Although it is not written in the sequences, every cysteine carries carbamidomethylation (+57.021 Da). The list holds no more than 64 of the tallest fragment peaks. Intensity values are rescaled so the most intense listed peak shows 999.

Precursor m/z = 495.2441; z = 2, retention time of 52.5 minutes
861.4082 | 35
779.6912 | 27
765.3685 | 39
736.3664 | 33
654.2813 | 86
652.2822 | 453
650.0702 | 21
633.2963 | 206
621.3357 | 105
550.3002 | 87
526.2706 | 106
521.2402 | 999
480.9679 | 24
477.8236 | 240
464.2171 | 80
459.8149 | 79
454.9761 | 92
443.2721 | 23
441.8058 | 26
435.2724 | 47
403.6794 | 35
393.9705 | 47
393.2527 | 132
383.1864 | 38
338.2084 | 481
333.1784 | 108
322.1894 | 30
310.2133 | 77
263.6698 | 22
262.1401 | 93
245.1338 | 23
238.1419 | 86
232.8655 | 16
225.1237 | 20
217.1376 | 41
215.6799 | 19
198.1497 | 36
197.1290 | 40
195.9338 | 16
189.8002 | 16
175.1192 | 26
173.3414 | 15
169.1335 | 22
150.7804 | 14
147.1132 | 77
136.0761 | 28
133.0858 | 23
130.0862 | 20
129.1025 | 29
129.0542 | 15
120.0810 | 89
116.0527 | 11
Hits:
- (pyro)-QLLMGMADK (99%)
Modifications: cyclisation to pyroglutamate on the N-terminus
Elemental formula: C42H72N10O13S2
Monoisotopic mass: 988.4722 Da
Precursor mass error: +1.5 ppm
Explained intensity: 60%
Stretches of unproven order: Q1-L2
Assignments:
861.4082 | 35 ?
779.6912 | 27 ?
765.3685 | 39 y7
736.3664 | 33 ?
654.2813 | 86 ?
652.2822 | 453 y6
650.0702 | 21 ?
633.2963 | 206 ?
621.3357 | 105 ?
550.3002 | 87 ?
526.2706 | 106 b5
521.2402 | 999 y5
480.9679 | 24 ?
477.8236 | 240 ?
464.2171 | 80 y4
459.8149 | 79 ?
454.9761 | 92 ?
443.2721 | 23 ?
441.8058 | 26 ?
435.2724 | 47 ?
403.6794 | 35 ?
393.9705 | 47 ?
393.2527 | 132 ?
383.1864 | 38 y7(2+)
338.2084 | 481 b3
333.1784 | 108 y3
322.1894 | 30 ?
310.2133 | 77 a3
263.6698 | 22 ?
262.1401 | 93 y2
245.1338 | 23 internal LM
238.1419 | 86 ?
232.8655 | 16 ?
225.1237 | 20 b2
217.1376 | 41 internal LM-28
215.6799 | 19 ?
198.1497 | 36 ?
197.1290 | 40 a2
195.9338 | 16 ?
189.8002 | 16 ?
175.1192 | 26 ?
173.3414 | 15 ?
169.1335 | 22 ?
150.7804 | 14 ?
147.1132 | 77 y1
136.0761 | 28 ?
133.0858 | 23 ?
130.0862 | 20 y1-17
129.1025 | 29 y1-18
129.0542 | 15 ?
120.0810 | 89 ?
116.0527 | 11 ?

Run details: The origin of the sample is Homo sapiens. Cleaved with trypsin. Frag. method: HCD.